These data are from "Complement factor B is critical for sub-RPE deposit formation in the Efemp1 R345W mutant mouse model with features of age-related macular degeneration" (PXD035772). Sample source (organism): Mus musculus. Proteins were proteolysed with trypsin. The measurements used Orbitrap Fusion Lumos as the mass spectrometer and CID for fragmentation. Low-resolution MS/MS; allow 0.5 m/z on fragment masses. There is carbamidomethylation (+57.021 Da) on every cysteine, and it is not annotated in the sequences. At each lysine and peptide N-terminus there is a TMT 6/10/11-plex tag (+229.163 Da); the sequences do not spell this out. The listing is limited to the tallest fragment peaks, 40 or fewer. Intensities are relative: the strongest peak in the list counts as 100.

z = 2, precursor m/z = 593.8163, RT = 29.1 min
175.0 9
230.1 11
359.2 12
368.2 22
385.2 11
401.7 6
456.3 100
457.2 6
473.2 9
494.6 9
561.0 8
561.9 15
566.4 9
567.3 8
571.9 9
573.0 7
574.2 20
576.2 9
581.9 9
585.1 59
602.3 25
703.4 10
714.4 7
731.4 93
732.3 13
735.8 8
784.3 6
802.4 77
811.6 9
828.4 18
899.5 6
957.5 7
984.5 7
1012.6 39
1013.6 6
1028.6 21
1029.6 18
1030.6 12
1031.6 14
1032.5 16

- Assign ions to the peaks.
  y1 at 175.0 | y3 at 385.2 | y4 at 456.3 | y7 at 828.4 | b1 at 359.2 | b2 at 473.2 | b3 at 602.3 | b4 at 731.4 | b5 at 802.4 | b6 at 899.5 | b7 at 1012.6 | y3-NH3 at 368.2 | b5-H2O at 784.3 | a3 at 574.2 | a7 at 984.5 | parent-H2O 2+ at 585.1 | y4 13C at 457.2 | b4 13C at 732.3 | b7 13C at 1013.6

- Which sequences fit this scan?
  ENEEAPLR
Certainty: very high

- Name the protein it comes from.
  Insulin-like growth factor-binding protein 6 (Igfbp6, P47880), residues 89 to 96.